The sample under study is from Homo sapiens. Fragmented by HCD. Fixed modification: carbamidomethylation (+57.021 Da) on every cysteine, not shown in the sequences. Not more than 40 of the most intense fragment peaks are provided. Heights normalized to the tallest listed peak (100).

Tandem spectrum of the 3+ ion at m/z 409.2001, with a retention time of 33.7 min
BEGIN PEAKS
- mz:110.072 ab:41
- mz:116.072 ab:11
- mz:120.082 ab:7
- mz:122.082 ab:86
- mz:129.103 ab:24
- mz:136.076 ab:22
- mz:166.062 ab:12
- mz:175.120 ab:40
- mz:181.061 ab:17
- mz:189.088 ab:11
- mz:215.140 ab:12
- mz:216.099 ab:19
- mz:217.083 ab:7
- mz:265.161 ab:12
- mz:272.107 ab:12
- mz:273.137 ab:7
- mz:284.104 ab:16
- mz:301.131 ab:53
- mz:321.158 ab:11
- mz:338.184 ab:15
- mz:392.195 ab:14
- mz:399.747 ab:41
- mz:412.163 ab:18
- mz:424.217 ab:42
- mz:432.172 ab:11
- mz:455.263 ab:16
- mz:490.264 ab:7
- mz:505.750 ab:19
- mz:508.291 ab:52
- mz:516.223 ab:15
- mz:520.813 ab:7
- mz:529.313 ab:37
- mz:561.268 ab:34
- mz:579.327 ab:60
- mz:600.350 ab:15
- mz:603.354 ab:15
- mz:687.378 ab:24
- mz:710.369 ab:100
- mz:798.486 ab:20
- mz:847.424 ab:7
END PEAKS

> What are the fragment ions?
{"immonium H": 110.072, "immonium Y": 136.076, "y1": 175.120, "b2": 216.099, "int(YH-CO)": 273.137, "int(YH)": 301.131, "y2-NH3": 321.158, "y2": 338.184, "y3-NH3": 392.195, "y7++": 424.217, "int(YHM)": 432.172, "y8++": 505.750, "y4": 508.291, "b4": 516.223, "y9-NH3++": 561.268, "y5": 579.327, "y6": 710.369, "y7": 847.424}

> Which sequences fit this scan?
{"SQYHMAVAYR": "99%"}

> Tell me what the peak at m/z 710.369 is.
m/z 710.369: y6, the last 6 residues (MAVAYR), charge 1+.